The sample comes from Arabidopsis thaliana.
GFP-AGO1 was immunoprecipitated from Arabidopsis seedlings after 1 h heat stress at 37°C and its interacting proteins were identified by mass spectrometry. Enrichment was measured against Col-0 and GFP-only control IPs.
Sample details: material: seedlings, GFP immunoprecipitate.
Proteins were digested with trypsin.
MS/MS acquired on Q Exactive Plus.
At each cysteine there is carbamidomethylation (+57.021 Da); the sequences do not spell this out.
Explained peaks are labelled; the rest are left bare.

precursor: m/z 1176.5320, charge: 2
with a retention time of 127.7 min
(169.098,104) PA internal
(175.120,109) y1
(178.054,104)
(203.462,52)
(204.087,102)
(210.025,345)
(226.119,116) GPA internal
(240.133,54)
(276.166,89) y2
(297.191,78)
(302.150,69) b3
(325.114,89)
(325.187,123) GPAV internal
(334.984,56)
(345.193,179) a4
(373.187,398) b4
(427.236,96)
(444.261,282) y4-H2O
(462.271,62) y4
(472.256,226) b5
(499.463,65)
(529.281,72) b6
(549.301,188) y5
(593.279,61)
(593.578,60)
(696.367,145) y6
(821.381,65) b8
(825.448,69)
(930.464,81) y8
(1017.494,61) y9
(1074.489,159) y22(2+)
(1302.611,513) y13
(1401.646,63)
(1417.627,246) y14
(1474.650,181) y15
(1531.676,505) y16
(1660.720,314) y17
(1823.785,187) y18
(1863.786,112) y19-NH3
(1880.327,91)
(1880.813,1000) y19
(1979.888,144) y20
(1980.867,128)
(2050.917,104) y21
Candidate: FGPAVGYEGGN(deam)GGGNSSFFSSVTR - very strong
Modifications: deamidation on N11
Formula: C103H146N28O36
Monoisotopic mass: 2351.0455 Da
Intensity explained: 79%
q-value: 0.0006
Observed mass: 2351.049 Da
Order not shown by the fragments: F1-G2, G12-N15, S17-F18, S21-V22